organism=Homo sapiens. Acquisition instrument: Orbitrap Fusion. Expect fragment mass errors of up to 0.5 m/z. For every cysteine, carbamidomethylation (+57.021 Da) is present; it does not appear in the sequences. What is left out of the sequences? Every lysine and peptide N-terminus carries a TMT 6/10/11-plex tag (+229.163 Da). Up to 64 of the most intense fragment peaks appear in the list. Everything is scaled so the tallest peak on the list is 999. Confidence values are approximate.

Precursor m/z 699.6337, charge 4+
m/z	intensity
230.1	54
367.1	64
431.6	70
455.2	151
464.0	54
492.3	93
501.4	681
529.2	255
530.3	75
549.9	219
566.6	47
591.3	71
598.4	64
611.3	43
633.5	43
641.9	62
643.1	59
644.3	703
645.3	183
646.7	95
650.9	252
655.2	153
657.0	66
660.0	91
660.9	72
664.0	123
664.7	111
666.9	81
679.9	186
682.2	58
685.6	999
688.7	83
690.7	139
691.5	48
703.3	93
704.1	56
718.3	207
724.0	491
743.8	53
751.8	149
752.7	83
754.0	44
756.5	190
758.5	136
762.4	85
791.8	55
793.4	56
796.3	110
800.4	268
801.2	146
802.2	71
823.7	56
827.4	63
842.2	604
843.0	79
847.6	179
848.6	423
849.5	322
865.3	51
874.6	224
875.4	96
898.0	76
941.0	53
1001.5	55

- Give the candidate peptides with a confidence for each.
  #1 ALDDKPPPPPPPVGNRPS[Phospho]IHR 99%

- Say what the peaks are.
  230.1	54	?
367.1	64	?
431.6	70	?
455.2	151	?
464.0	54	?
492.3	93	?
501.4	681	a3 or b5 2+
529.2	255	b3
530.3	75	b3 isotope
549.9	219	b6 2+
566.6	47	?
591.3	71	y5-H3PO4
598.4	64	?
611.3	43	?
633.5	43	?
641.9	62	?
643.1	59	?
644.3	703	b4
645.3	183	b4 isotope
646.7	95	?
650.9	252	?
655.2	153	y11 2+ or y12-H3PO4 2+
657.0	66	?
660.0	91	?
660.9	72	?
664.0	123	?
664.7	111	?
666.9	81	?
679.9	186	?
682.2	58	?
685.6	999	y17-H3PO4 3+
688.7	83	?
690.7	139	?
691.5	48	?
703.3	93	b16 3+ or y13-H3PO4 2+
704.1	56	?
718.3	207	y17 3+
724.0	491	y18-H3PO4 3+
743.8	53	?
751.8	149	?
752.7	83	?
754.0	44	?
756.5	190	y18 3+
758.5	136	?
762.4	85	?
791.8	55	?
793.4	56	?
796.3	110	?
800.4	268	?
801.2	146	?
802.2	71	?
823.7	56	?
827.4	63	y6-H2O
842.2	604	b20-H3PO4 3+
843.0	79	?
847.6	179	?
848.6	423	?
849.5	322	?
865.3	51	?
874.6	224	b20 3+
875.4	96	?
898.0	76	y16 2+
941.0	53	?
1001.5	55	b5